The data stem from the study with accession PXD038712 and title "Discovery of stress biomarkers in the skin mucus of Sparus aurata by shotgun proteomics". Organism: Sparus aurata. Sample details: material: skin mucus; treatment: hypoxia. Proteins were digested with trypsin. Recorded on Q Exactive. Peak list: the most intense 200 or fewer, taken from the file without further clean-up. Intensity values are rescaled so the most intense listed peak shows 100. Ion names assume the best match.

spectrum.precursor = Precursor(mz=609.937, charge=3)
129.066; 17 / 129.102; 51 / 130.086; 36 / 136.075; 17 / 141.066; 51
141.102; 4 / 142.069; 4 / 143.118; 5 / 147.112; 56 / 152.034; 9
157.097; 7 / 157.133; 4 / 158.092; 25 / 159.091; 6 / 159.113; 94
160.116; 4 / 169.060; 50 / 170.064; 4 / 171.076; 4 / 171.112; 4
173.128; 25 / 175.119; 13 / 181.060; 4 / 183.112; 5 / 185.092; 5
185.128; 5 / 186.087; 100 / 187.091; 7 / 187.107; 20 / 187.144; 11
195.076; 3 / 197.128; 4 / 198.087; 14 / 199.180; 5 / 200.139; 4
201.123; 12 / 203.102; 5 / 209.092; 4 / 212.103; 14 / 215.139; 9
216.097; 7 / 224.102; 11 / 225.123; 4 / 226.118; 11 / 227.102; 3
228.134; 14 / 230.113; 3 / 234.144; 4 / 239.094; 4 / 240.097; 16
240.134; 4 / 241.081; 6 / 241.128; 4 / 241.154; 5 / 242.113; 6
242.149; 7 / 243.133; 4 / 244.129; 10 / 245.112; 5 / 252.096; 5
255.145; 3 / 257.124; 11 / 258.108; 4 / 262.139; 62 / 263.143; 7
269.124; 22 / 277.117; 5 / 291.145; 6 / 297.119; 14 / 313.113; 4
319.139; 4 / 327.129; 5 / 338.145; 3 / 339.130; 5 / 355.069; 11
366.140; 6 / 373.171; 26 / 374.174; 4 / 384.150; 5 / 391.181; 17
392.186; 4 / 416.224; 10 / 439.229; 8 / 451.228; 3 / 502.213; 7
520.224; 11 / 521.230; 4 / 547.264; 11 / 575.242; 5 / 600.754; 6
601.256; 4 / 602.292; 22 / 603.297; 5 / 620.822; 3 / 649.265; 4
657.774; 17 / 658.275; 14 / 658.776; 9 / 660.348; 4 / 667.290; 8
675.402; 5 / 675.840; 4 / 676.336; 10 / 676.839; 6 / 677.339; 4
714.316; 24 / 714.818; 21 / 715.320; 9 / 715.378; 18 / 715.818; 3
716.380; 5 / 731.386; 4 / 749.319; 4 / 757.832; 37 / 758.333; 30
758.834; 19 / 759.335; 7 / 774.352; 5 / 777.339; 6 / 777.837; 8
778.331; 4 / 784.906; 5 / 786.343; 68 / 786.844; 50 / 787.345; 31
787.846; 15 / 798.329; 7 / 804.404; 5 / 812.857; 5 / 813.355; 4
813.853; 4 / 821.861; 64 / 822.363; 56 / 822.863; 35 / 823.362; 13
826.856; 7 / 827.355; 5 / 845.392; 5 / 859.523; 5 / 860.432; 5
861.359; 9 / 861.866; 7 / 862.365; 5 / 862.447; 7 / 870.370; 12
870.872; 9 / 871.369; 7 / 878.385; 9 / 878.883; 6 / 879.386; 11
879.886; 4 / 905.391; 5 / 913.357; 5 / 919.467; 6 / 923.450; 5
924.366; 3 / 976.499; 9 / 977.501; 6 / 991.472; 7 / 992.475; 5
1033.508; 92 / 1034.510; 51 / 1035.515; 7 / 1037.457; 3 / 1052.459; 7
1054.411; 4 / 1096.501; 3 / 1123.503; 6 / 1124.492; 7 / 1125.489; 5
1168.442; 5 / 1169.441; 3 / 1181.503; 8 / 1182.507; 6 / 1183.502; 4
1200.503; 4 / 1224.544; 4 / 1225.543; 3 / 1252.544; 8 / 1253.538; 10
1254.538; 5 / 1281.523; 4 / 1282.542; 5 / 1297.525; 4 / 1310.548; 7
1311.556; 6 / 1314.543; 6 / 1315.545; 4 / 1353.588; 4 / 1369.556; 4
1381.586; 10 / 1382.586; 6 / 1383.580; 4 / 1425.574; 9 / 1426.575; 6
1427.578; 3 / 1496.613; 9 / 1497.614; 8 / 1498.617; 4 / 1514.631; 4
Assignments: 147.112 y1 +K | 262.139 y2 +D | 391.181 y3 +E | 520.224 y4 +E | 667.290 y5 +F | 798.329 y6 +M | 913.357 y7 +D | 1200.503 y9 +MR | 600.754 y9++ | 1314.543 y10 +N | 657.774 y10++ | 714.316 y11++ +L | 757.832 y12++ +S | 786.343 y13++ +G | 821.861 y14++ +A | 186.087 b2 +AN | 257.124 b3 +A | 129.102 y1-H2O | 130.086 y1-NH3 | 244.129 y2-H2O | 245.112 y2-NH3 | 373.171 y3-H2O | 502.213 y4-H2O | 1297.525 y10-NH3 | 649.265 y10-NH3++ | 749.319 y12-NH3++ | 777.339 y13-H2O++ | 777.837 y13-NH3++ | 812.857 y14-H2O++ | 870.370 y15-NH3++ | 169.060 b2-NH3 | 240.097 b3-NH3 | 297.119 b4-NH3 | 384.150 b5-NH3 | 158.092 a2 | 129.066 internal AG | 173.128 internal SL-CO | 183.112 internal SL-H2O | 198.087 internal AGS-H2O | 200.139 internal LN-CO | 201.123 internal SL | 216.097 internal AGS | 228.134 internal LN | 277.117 internal FE | 170.064 b2-NH3 M+1 | 187.091 b2 M+1 | 263.143 y2 M+1 | 374.174 y3-H2O M+1 | 392.186 y3 M+1 | 521.230 y4 M+1 | 601.256 y9++ M+1 | 658.275 y10++ M+1 | 658.776 y10++ M+2 | 714.818 y11++ M+1 | 715.320 y11++ M+2 | 715.818 y11++ M+3 | 758.333 y12++ M+1 | 758.834 y12++ M+2 | 759.335 y12++ M+3 | 778.331 y13-NH3++ M+1 | 786.844 y13++ M+1 | 787.345 y13++ M+2 | 787.846 y13++ M+3 | 813.355 y14-H2O++ M+1 | 813.853 y14-H2O++ M+2 | 822.363 y14++ M+1 | 822.863 y14++ M+2 | 823.362 y14++ M+3 | 870.872 y15-NH3++ M+1 | 871.369 y15-NH3++ M+2 | 1315.545 y10 M+1
Match: ANAGSLNMRDMFEEDK (confident)
Modifications: none; Formula: C74H118N22O28S2; Explained intensity: 54%; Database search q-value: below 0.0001; Protein match: Glucose-6-phosphate isomerase (GPI, A0A671TJT3); Protein positions: 44-59; Protein's organism: Sparus aurata; Precursor neutral mass: 1826.789 Da